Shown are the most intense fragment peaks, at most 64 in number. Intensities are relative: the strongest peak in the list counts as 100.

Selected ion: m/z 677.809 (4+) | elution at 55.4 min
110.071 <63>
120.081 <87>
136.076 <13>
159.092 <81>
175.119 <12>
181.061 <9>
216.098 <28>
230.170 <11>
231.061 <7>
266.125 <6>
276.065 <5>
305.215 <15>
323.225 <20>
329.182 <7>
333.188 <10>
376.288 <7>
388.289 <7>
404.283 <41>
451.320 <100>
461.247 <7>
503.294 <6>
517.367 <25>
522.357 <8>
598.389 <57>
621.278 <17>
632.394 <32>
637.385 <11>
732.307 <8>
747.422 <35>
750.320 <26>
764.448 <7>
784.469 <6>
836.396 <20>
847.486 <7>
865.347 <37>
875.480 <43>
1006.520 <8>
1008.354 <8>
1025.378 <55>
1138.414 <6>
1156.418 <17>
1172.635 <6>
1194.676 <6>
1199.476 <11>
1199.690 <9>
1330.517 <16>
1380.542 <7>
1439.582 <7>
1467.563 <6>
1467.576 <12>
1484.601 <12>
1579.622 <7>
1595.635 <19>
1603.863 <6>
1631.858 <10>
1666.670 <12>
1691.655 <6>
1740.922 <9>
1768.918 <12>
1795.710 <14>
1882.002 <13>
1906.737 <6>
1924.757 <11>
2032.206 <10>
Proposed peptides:
1) SQLEC[Carbamidomethyl]HSDQNMHQAEEWFK[TMTpro]	very strong
Mods: carbamidomethylation on C5 and a TMTpro tag on K19 | Elemental formula: C109[13C]7H171N31[15N]2O38S2 | Calculated monoisotopic mass: 2707.2080 Da | Share of listed intensity explained: 47% | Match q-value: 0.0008 | From protein: Neurofilament medium polypeptide (Nefm, P12839) | Species: Rattus norvegicus | Observed mass: 2707.207 Da | Order not fixed by the main ion series: S1-Q2, E4-N10
Peak identities: 110.071 = imm. H, 120.081 = imm. F, 159.092 = imm. W, 216.098 = b2, 266.125 = HQ internal, 305.215 = tag ion, 329.182 = b3, 451.320 = y1, 598.389 = y2, 784.469 = y3, 1199.476 = b10, 1330.517 = b11, 1439.582 = a12, 1467.576 = b12, 1595.635 = b13, 1666.670 = b14, 1795.710 = b15, 1906.737 = b16-H2O, 1924.757 = b16

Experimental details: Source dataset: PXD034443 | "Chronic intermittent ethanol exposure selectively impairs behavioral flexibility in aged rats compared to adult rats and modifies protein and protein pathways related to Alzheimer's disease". Organism of origin: Rattus norvegicus. The sample: material: hippocampus; time: young adult (8 weeks old at start); tmt mix: ethanol gavage and water gavage rats; fraction: 9. The sample was digested using trypsin. Instrument of acquisition: Q Exactive HF.